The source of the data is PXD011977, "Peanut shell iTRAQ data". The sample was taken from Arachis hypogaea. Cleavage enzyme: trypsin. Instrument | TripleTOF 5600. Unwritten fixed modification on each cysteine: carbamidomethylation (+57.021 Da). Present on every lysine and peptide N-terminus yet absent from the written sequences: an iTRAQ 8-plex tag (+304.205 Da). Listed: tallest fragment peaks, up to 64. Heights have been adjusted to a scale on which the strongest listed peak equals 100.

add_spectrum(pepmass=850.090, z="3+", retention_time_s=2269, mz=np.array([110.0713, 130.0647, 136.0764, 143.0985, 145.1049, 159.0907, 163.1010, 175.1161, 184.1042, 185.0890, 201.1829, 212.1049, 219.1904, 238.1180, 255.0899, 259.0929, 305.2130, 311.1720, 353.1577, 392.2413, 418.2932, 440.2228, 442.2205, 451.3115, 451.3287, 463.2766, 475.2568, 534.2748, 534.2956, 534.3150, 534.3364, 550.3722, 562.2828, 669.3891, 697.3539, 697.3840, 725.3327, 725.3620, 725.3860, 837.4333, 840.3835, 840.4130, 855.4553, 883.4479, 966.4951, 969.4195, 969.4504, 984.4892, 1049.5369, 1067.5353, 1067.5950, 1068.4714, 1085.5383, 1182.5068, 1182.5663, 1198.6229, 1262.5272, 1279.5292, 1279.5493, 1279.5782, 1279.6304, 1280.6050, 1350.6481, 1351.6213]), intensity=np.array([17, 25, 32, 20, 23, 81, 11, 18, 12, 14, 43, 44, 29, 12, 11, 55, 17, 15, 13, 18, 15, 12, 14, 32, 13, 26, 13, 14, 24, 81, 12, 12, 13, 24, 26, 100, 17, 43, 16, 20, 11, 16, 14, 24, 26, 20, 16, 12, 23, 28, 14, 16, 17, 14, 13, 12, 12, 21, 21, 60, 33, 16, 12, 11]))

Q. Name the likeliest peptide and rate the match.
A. SAAYWTTLAPNVEDYSGTAAR 99%

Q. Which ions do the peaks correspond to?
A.
  136.0764 immonium Y
  159.0907 immonium W
  175.1161 y1
  392.2413 b1
  463.2766 b2
  475.2568 y5
  534.3150 b3
  562.2828 y6
  697.3840 b4
  725.3620 y7
  840.3835 y8
  855.4553 a5
  883.4479 b5
  966.4951 b6-H2O
  969.4195 y9
  984.4892 b6
  1067.5353 b7-H2O
  1068.4714 y10
  1085.5383 b7
  1182.5068 y11
  1198.6229 b8
  1279.5782 y12
  1350.6481 y13

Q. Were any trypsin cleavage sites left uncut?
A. No missed cleavages.

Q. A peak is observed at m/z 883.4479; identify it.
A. That peak, m/z 883.4479, is b5: the first 5 residues (SAAYW), charge 1+.